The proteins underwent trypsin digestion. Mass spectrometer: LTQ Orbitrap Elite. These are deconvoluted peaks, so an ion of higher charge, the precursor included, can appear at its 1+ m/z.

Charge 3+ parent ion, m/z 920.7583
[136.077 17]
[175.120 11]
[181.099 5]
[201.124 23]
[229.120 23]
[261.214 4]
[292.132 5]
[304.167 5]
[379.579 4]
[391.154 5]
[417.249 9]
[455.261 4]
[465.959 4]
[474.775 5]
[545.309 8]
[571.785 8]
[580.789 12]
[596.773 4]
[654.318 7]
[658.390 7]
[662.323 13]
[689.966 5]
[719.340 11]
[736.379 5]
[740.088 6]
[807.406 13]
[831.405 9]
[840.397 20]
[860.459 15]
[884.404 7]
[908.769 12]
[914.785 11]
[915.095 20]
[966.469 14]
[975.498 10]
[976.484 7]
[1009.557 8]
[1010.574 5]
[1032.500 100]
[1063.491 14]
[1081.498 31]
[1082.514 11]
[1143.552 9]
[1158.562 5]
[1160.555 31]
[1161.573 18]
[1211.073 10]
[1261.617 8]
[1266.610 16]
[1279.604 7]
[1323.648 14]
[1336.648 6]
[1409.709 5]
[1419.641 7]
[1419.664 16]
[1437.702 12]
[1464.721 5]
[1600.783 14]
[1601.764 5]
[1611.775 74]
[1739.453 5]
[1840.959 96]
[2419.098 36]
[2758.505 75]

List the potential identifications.
EVISDEHGVDPTGTYQGDSDLQLER
Chance of being right: 0.99

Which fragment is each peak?
| m/z | ion |
|---|---|
| 175.120 | y1 |
| 304.167 | y2 |
| 417.249 | y3 |
| 545.309 | y4 |
| 658.390 | y5 |
| 860.459 | y7 |
| 975.498 | y8 |
| 1032.500 | y9 |
| 1160.555 | y10 |
| 580.789 | y10²⁺ |
| 1323.648 | y11 |
| 662.323 | y11²⁺ |
| 840.397 | y15²⁺ |
| 2419.098 | y22 |
| 1266.610 | y23²⁺ |
| 229.120 | b2 |
| 966.469 | b9 |
| 1081.498 | b10 |
| 1279.604 | b12 |
| 1336.648 | b13 |
| 1437.702 | b14 |
| 719.340 | b14²⁺ |
| 1600.783 | b15 |
| 1143.552 | y10-NH3 |
| 571.785 | y10-H2O²⁺ |
| 1464.721 | y13-NH3 |
| 831.405 | y15-H2O²⁺ |
| 1063.491 | b10-H2O |
| 1261.617 | b12-H2O |
| 1419.641 | b14-H2O |
| 884.404 | b17-H2O²⁺ |
| 201.124 | a2 |
| 914.785 | precursor-H2O³⁺ |
| 915.095 | precursor-NH3³⁺ |
| 292.132 | internal-YQ |
| 136.077 | Imm-Y |
| 1082.514 | b10+i |
| 1161.573 | y10+i |
| 1601.764 | b15+i |

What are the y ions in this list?
y1, y2, y3, y4, y5, y7, y8, y9, y10, y11, y15, y22 and y23.